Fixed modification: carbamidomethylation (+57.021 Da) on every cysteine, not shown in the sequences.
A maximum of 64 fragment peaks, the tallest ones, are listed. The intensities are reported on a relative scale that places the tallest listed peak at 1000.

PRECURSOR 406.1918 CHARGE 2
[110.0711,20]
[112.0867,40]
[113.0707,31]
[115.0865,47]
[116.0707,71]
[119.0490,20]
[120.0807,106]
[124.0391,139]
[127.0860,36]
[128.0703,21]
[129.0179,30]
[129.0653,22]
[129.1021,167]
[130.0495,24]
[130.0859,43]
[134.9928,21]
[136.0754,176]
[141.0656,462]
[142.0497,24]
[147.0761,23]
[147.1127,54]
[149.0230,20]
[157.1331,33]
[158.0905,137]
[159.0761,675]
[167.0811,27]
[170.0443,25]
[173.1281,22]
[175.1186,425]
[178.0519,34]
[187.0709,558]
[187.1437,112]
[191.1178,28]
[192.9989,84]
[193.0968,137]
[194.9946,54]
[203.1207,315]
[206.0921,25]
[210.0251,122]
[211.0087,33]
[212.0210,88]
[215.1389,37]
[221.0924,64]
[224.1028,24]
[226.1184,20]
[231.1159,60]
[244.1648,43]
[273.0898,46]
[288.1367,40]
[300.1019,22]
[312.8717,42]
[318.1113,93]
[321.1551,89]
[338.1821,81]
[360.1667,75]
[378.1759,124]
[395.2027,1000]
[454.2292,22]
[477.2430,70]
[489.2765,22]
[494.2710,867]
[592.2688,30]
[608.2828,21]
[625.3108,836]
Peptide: GEMVGYR
Confidence in the match: 99%
PTMs: none; Chemical formula: C34H54N10O11S; Theoretical neutral mass: 810.3694 Da; Precursor error: -0.5 ppm; Bond coverage: 5 of 6; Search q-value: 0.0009; Taxon: Synechococcus elongatus; Neutral mass: 810.369 Da; Order not fixed by the main ion series: G1-E2
Interpreted peaks:
112.0867: imm R-NH3
136.0754: imm Y
158.0905: y1-NH3
159.0761: a2
175.1186: y1
187.0709: b2
193.0968: int. GY-CO
203.1207: int. MV-CO
221.0924: int. GY
231.1159: int. MV
288.1367: int. MVG
300.1019: b3-H2O
318.1113: b3
321.1551: y2-NH3
338.1821: y2
378.1759: y3-NH3
395.2027: y3
477.2430: y4-NH3
494.2710: y4
608.2828: y5-NH3
625.3108: y5

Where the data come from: The sample comes from Synechococcus elongatus PCC 7942 = FACHB-805. Experimental condition: strain: PCC 7942; material: cells; genotype: sucrose export strain (CscB-SPS); extract: streptavidin-enriched biotinylated proteins; comparison: ManS-APEX2 bait versus parent strain without fusion. The enzyme used for digestion was trypsin. The instrument was Q Exactive. Note that fragments of known charge are reported as if singly charged.